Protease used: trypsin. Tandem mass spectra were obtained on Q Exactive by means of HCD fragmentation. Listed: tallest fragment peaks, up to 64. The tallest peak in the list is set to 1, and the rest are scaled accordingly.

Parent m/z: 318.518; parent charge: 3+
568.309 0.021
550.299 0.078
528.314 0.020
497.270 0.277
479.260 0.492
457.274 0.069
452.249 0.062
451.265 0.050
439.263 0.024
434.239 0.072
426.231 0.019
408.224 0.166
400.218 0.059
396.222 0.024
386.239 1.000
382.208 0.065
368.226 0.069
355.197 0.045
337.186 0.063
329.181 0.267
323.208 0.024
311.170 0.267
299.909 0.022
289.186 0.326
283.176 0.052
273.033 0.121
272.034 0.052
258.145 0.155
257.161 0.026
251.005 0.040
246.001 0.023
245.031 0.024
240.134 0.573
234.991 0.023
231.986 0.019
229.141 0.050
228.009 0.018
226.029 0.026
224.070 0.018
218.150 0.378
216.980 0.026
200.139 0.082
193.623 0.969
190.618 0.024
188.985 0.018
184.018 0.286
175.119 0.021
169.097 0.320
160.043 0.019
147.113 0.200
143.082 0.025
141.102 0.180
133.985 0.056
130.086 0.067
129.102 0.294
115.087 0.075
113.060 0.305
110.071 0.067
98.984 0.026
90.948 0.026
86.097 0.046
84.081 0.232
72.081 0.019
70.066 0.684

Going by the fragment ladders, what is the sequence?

For precursor m/z 318.518 and charge 3+: neutral mass 952.532 Da.

y ions: C-terminus first, starting mass water plus a proton (19.018):
y1 147.113: +128.095 = K
y2 218.150: +71.037 = A
y3 289.186: +71.036 = A
y4 386.239: +97.053 = P
y5 457.274: +71.035 = A
y6 528.314: +71.040 = A
Gap from the last y ion to MH+: 425.23 = a stretch that the mass alone does not identify

The b series is read from the N-terminus and starts from a proton (1.007):
b2 258.145: +257.138 = maybe E + K, or R + T; order not shown
b3 355.197: +97.052 = P
b4 426.231: +71.034 = A
b5 497.270: +71.039 = A
b6 568.309: +71.039 = A

What the steps support is [gap 257.138]PAAAPAAK; they leave the rest open.

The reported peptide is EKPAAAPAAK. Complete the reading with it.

EK accounts for the 257.138 gap (calc. 257.138).
Calculated mass 952.534 Da; observed 952.532 Da.

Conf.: very high
Labelled peaks: {"y1": 147.113, "y2": 218.150, "y3": 289.186, "y4": 386.239, "y4++": 193.623, "y5": 457.274, "y5++": 229.141, "y6": 528.314, "b2": 258.145, "b3": 355.197, "b4": 426.231, "b5": 497.270, "b6": 568.309, "y1-H2O": 129.102, "y1-NH3": 130.086, "y2-H2O": 200.139, "y4-H2O": 368.226, "b2-H2O": 240.134, "b3-H2O": 337.186, "b3-H2O++": 169.097, "b4-H2O": 408.224, "b5-H2O": 479.260, "b6-H2O": 550.299, "int. AA-CO": 115.087, "int. AA": 143.082, "int. PAAA": 311.170, "immonium P": 70.066, "immonium K-NH3": 84.081}